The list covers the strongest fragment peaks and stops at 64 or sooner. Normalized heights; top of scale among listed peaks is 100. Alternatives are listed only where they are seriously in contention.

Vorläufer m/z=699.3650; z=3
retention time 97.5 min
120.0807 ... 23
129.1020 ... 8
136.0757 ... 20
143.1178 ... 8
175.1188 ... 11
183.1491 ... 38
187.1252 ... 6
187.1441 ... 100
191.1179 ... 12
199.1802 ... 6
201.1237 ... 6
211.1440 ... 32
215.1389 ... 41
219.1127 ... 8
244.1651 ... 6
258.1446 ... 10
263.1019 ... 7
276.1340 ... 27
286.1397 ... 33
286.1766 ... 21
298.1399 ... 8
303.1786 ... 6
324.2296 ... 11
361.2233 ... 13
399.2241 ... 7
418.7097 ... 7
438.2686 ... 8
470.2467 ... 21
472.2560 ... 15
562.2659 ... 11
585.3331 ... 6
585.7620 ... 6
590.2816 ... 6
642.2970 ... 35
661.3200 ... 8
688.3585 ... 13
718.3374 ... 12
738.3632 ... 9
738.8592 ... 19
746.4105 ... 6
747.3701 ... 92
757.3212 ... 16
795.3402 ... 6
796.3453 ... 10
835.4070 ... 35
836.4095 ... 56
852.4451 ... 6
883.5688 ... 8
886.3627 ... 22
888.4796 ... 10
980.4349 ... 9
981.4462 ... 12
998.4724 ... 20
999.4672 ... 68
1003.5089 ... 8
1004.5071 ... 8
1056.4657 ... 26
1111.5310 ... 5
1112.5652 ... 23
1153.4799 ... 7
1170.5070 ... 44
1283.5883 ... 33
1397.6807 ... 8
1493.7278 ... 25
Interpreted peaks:
y1 +R	175.1188
y4 +HSA	470.2467
y6 +GD	642.2970
y7 +D	757.3212
y8 +E	886.3627
y9 +L	999.4672
y10 +G	1056.4657
y11 +N	1170.5070
y11^2	585.7620
y12 +I	1283.5883
y14 +PI	1493.7278
y14^2	747.3701
b2 +TL	215.1389
b3 +A	286.1766
y9-18	981.4462
y11-17	1153.4799
y14-18^2	738.3632
y14-17^2	738.8592
b5-18	472.2560
b6-18	585.3331
a2	187.1441
int(IP-28)	183.1491
int(AF-28)	191.1179
int(IP)	211.1440
int(AF)	219.1127
int(AFG)	276.1340
int(IPI)	324.2296
int(PIIN)	438.2686
F immonium	120.0807
ID: TLAFGIPIINGLEDGDHSAR
Estimated probability: 99%
Modifications: none | Precursor error: +1.6 ppm | Bond coverage: 12 of 19 | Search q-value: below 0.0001 | Species: Pisum sativum | Neutral mass: 2095.073 Da
Looks chimeric with: DGLIYPWETFR (2+, m/z 698.85): b3 286.1397, b4 399.2241, y6 835.4070, y7 998.4724

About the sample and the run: The biological source of the sample is Lathyrus oleraceus. Conditions of this sample: material: chloroplast membrane fraction; extract: sucrose gradient membrane fraction, in-gel tryptic digest. Digest: trypsin. MS instrument: Orbitrap Eclipse.